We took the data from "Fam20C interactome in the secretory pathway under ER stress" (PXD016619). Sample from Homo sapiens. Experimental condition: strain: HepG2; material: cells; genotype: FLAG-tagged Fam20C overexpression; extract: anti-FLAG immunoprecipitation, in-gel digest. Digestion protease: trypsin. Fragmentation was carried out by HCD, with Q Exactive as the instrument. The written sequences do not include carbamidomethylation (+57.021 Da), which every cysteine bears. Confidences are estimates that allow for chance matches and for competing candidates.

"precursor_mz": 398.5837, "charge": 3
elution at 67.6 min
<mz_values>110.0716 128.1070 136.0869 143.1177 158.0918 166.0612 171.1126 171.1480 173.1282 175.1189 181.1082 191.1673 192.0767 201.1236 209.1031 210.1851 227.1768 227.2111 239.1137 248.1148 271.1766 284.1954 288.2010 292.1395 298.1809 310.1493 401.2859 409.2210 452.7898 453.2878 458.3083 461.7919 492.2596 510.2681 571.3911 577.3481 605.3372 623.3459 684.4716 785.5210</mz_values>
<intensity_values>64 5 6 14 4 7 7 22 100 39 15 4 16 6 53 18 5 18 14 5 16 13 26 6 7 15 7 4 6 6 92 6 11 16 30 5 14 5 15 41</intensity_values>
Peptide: SLAHTLLGLLR (high)
Chemical formula: C54H96N16O14
Explained intensity: 85%
Cleavages seen: 9 of 10
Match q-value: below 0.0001
From protein: Serine protease 56 (PRSS56, P0CW18)
Residues: 399-409
Taxon: Homo sapiens
Observed mass: 1192.729 Da
What each peak is:
175.1189,y1
288.2010,y2
401.2859,y3
458.3083,y4
571.3911,y5
684.4716,y6
785.5210,y7
461.7919,y8++
201.1236,b2
409.2210,b4
510.2681,b5
623.3459,b6
158.0918,y1-NH3
271.1766,y2-NH3
452.7898,y8-H2O++
453.2878,y8-NH3++
492.2596,b5-H2O
605.3372,b6-H2O
173.1282,a2
143.1177,internal-LG-CO
171.1126,internal-LG
181.1082,internal-AH-CO
209.1031,internal-AH
227.1768,internal-LL
239.1137,internal-HT
284.1954,internal-LLG
292.1395,internal-AHT-H2O
310.1493,internal-AHT
110.0716,imm H